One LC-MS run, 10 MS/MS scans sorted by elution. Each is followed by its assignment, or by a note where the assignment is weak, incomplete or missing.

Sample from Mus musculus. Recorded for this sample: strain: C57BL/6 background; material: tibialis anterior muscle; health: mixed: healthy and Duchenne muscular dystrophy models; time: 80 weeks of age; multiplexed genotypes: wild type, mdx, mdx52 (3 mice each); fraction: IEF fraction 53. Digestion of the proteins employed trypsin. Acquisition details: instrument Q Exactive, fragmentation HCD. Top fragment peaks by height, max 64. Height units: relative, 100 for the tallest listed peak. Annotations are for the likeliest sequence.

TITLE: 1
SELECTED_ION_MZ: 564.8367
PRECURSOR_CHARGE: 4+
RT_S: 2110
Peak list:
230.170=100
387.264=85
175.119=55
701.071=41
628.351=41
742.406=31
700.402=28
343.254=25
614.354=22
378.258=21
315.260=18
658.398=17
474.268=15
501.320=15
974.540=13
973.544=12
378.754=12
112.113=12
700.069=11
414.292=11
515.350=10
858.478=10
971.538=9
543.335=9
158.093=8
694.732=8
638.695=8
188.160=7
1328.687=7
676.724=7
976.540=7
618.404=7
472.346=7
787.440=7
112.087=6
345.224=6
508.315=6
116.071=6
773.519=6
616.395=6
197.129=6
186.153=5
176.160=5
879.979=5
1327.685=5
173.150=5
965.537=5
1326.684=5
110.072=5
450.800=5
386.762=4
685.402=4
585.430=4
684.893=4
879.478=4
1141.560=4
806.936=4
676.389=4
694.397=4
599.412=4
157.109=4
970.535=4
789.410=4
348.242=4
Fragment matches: y1 (175.119), y4 (773.519), y4^2 (387.264), y6^2 (501.320), y12^3 (638.695), b1 (343.254), b2 (414.292), b3 (543.335), b4^2 (450.800), b5^2 (508.315), b7^2 (628.351), b8^2 (684.893), b9^2 (742.406), y1-H2O (157.109), y1-NH3 (158.093), y2-NH3 (515.350), y4-NH3^2 (378.754), a1 (315.260), internal QLK(tmt) (599.412), Imm-R-NH3 (112.087), cleaved tag (230.170)
Peptide call: (tmt)-IAEK(tmt)DE(-h2o)EIDQLK(tmt)R
P(correct): 0.35
Close rivals: (tmt)-IAEK(tmt)DEE(-h2o)IDQLK(tmt)R 0.35; (tmt)-IAEK(tmt)D(-h2o)EEIDQLK(tmt)R 0.20
The doubt is over which residue is modified.

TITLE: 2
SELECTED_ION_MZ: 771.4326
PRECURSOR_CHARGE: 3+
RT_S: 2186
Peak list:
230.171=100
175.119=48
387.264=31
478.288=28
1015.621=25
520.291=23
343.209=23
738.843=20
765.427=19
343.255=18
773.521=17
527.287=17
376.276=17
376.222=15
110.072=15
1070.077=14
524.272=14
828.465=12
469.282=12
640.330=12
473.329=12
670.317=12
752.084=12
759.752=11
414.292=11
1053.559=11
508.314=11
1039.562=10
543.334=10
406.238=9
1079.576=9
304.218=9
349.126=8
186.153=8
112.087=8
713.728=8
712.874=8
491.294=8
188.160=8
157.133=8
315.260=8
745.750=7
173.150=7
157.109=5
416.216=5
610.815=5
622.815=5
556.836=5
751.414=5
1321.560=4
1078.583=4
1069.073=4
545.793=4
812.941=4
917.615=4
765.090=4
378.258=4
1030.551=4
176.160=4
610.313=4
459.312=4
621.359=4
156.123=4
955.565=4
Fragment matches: none
Peptide call: unidentified

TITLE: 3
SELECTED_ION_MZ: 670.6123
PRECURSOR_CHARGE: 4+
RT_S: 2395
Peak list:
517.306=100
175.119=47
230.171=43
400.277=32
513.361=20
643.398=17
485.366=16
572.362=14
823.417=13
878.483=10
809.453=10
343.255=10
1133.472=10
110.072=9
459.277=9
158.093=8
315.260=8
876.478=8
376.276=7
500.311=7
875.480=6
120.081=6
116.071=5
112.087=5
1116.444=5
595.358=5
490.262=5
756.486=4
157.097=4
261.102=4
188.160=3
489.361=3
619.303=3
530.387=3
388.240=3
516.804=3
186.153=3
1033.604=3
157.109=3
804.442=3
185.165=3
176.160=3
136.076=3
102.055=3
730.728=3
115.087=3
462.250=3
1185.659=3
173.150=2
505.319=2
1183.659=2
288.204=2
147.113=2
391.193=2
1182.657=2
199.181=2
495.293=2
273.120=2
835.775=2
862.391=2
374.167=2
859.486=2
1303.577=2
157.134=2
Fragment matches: y1 (175.119), y3 (391.193), y4 (490.262), y5 (619.303), y7 (862.391), b2 (388.240), b3 (459.277), b4 (572.362), b5 (643.398), b6 (756.486), b7 (859.486), b18^3 (730.728), b21^3 (835.775), y1-H2O (157.109), y1-NH3 (158.093), y2-NH3 (273.120), y3-NH3 (374.167), Imm-E (102.055), Imm-R-NH3 (112.087), Imm-F (120.081), cleaved tag (230.171)
Peptide call: (tmt)-GTAIAICRRIGIFSENEEVTDR
P(correct): 0.99

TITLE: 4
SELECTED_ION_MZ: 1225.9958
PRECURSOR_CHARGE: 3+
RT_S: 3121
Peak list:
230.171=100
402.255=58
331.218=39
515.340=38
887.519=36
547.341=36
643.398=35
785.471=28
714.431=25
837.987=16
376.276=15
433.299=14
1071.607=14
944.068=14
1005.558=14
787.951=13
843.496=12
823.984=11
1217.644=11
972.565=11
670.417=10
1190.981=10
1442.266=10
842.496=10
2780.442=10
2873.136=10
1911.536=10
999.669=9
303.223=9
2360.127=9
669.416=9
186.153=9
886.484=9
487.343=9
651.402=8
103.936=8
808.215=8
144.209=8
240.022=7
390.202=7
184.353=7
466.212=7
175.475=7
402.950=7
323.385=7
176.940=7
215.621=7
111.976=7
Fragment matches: y1 (376.276), y2 (433.299), b1 (331.218), b2 (402.255), b3 (515.340), b4 (643.398), b5 (714.431), b6 (785.471), b7 (842.496), b8 (1005.558), b10 (1217.644), b11^2 (787.951), a1 (303.223), a3 (487.343), internal PDK(tmt)V (669.416), cleaved tag (230.171)
Peptide call: (tmt)-TAIQAAGYPDK(tmt)VVIGM(ox)DVAASEFYRN(deam)GK(tmt)
P(correct): 0.75
Close rivals: (tmt)-TAIQAAGYPDK(tmt)VVIGM(ox)DVAASEFYRNGK(tmt) isolated at M+1 0.15
The extra dalton could be deamidation or an isotope peak.

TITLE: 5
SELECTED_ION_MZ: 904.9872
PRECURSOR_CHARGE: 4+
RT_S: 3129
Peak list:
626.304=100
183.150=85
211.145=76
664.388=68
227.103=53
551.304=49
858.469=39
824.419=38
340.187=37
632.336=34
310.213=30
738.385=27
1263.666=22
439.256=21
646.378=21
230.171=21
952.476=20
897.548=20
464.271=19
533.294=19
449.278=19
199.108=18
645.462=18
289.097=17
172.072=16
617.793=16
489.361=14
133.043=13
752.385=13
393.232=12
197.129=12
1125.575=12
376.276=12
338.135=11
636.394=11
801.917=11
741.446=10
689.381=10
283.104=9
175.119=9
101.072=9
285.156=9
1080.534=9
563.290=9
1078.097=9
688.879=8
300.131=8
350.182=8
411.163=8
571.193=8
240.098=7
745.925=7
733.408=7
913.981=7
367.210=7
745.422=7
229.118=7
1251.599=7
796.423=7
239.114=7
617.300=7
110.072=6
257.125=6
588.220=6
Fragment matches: y1 (175.119), y3 (645.462), y5 (897.548), y5^2 (449.278), y9 (1263.666), y9^2 (632.336), y10^2 (688.879), y11^2 (745.422), y13^2 (858.469), b1 (393.232), b2 (464.271), b3 (551.304), b4 (664.388), b5 (824.419), b6 (952.476), b7 (1080.534), b9 (1251.599), y14-H2O^2 (913.981), b3-H2O (533.294), b4-H2O (646.378), a4 (636.394), a5 (796.423), internal NGI (285.156), internal QNG (300.131), internal IVP (310.213), internal PEI (340.187), internal PIVE (439.256), Imm-Q (101.072), Imm-H (110.072), Imm-C(cam) (133.043), cleaved tag (230.171), y10^2 13C (689.381), y11^2 13C (745.925)
Peptide call: (tmt)-YASIC(cam)QQNGIVPIVEPEILPD(-h2o)GDHDLK(tmt)R
P(correct): 0.45
Close rivals: (tmt)-YASIC(cam)QQNGIVPIVEPEILPDGD(-h2o)HDLK(tmt)R 0.40
The doubt is over which residue is modified.

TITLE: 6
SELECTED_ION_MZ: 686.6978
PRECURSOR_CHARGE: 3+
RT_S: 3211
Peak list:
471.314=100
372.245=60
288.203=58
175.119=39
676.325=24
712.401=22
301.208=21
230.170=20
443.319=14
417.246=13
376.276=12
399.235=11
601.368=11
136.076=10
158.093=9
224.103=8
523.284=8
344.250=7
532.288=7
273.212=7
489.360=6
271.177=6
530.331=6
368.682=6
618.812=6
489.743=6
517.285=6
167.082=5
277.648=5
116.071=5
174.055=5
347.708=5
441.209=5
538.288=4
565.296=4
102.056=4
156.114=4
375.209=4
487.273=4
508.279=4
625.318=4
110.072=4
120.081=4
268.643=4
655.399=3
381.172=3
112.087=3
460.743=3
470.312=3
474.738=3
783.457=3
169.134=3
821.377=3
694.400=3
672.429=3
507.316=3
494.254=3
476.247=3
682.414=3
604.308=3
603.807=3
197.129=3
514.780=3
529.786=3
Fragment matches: none
Peptide call: unidentified

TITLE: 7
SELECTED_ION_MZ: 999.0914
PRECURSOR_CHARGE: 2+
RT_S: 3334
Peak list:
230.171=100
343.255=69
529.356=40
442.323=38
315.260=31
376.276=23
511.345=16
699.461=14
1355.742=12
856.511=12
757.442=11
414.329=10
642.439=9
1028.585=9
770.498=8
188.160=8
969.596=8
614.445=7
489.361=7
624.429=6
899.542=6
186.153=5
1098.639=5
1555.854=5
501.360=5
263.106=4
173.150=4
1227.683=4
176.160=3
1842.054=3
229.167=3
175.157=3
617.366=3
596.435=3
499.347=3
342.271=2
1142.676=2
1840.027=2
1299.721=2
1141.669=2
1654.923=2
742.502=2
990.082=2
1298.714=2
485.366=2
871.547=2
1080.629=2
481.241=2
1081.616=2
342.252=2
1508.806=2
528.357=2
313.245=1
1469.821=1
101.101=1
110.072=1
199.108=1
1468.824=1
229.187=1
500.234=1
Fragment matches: y1 (376.276), y2 (489.361), y5 (757.442), y6 (856.511), y7 (969.596), y8 (1098.639), y9 (1227.683), y10 (1298.714), y11 (1355.742), y12 (1468.824), y13 (1555.854), y14 (1654.923), b1 (343.255), b2 (442.323), b3 (529.356), b4 (642.439), b5 (699.461), b6 (770.498), b7 (899.542), b8 (1028.585), b9 (1141.669), b13 (1508.806), y8-H2O (1080.629), y8-NH3 (1081.616), b3-H2O (511.345), b4-H2O (624.429), a1 (315.260), a2 (414.329), a3 (501.360), a4 (614.445), a6 (742.502), a7 (871.547), p-H2O^2 (990.082), cleaved tag (230.171), b9 13C (1142.676), y10 13C (1299.721), y12 13C (1469.821)
Peptide call: (tmt)-LVSIGAEEIVD(-h2o)GNLK(tmt)
P(correct): 0.85

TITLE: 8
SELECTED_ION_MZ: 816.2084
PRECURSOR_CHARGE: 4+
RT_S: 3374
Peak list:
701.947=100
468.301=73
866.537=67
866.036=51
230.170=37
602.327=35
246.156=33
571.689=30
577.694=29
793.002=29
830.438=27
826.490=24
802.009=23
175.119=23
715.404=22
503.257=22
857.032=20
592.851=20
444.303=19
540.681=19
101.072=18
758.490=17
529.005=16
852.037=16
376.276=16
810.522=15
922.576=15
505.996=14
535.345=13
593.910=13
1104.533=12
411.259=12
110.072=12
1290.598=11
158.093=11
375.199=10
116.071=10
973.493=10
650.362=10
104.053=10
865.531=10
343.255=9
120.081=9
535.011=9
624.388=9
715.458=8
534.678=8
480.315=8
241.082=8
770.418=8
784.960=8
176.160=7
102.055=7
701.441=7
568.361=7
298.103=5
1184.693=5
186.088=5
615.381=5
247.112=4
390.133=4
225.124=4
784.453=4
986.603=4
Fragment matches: y1 (175.119), y2 (246.156), y3 (375.199), y4 (503.257), y5 (602.327), y6 (715.404), y7 (830.438), y8 (973.493), y9 (1104.533), y11 (1290.598), b4^2 (593.910), b6^2 (701.947), b6^3 (468.301), b7^2 (758.490), b7^3 (505.996), b8^2 (802.009), b8^3 (535.011), b9^2 (866.036), b9^3 (577.694), b10^2 (922.576), b10^3 (615.381), b11^2 (986.603), y1-NH3 (158.093), b8-H2O^2 (793.002), b9-H2O^2 (857.032), internal QG (186.088), internal ME(me)D (390.133), internal K(tmt)LET (701.441), Imm-Q (101.072), Imm-E (102.055), Imm-M (104.053), cleaved tag (230.170), b8^3 13C (535.345), b9^2 13C (866.537)
Peptide call: (tmt)-K(tmt)K(tmt)LETDISQIQGEME(me)DIVQEAR
P(correct): 0.90

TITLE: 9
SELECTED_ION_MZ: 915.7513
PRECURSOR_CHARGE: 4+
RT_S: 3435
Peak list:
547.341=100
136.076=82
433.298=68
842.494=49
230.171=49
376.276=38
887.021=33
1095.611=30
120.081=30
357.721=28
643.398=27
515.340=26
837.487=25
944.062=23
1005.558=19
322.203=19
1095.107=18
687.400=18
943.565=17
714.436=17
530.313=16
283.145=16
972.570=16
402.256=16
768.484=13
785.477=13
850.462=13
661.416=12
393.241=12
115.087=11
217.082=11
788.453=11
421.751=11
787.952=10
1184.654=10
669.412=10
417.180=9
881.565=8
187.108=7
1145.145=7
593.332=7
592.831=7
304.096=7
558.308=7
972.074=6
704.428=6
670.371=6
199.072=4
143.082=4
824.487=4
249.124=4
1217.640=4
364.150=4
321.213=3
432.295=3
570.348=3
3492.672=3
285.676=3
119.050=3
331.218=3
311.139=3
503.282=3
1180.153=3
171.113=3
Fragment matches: y1 (376.276), y2 (433.298), y4 (704.428), b1 (331.218), b2 (402.256), b3 (515.340), b4 (643.398), b5 (714.436), b6 (785.477), b7 (842.494), b8 (1005.558), b10 (1217.640), b11^2 (787.952), b12^2 (837.487), b13^2 (887.021), b14^2 (943.565), b15^2 (972.074), b17^2 (1095.107), b19^2 (1180.153), y3-H2O (530.313), y4-NH3 (687.400), y5-NH3 (850.462), b7-H2O (824.487), internal AA-CO (115.087), internal AA (143.082), internal IG (171.113), internal SE-H2O (199.072), internal SE (217.082), internal FY-CO (283.145), internal GMD (304.096), internal FY (311.139), internal SEF (364.150), internal IGMD (417.180), internal PDK(tmt) (570.348), internal PDK(tmt)V (669.412), internal PDK(tmt)VV (768.484), internal PDK(tmt)VVI (881.565), Imm-F (120.081), Imm-Y (136.076), cleaved tag (230.171), b11^2 13C (788.453), b14^2 13C (944.062), b17^2 13C (1095.611)
Peptide call: (tmt)-TAIQAAGYPDK(tmt)VVIGMDVAASEFYRN(deam)GK(tmt)
P(correct): 0.90

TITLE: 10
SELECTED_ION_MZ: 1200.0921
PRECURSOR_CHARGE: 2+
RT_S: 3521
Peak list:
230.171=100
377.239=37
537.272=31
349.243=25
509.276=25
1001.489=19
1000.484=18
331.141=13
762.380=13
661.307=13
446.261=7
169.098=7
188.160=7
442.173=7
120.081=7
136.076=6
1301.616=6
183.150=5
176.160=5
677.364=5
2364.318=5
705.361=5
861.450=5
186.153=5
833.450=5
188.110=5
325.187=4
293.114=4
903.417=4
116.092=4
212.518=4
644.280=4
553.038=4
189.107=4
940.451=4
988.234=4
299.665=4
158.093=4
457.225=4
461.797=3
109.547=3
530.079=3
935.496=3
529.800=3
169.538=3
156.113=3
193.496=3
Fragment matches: y6 (661.307), y9 (1000.484), b1 (377.239), b2 (537.272), b4 (705.361), b5 (762.380), b6 (861.450), y1-NH3 (158.093), y6-NH3 (644.280), a1 (349.243), a2 (509.276), a4 (677.364), a6 (833.450), internal PA (169.098), internal YE (293.114), internal PAGV (325.187), Imm-F (120.081), Imm-Y (136.076), cleaved tag (230.171), y9 13C (1001.489)
Peptide call: (tmt)-FC(cam)PAGVYEFVPLEQGD(-h2o)GFR
P(correct): 0.35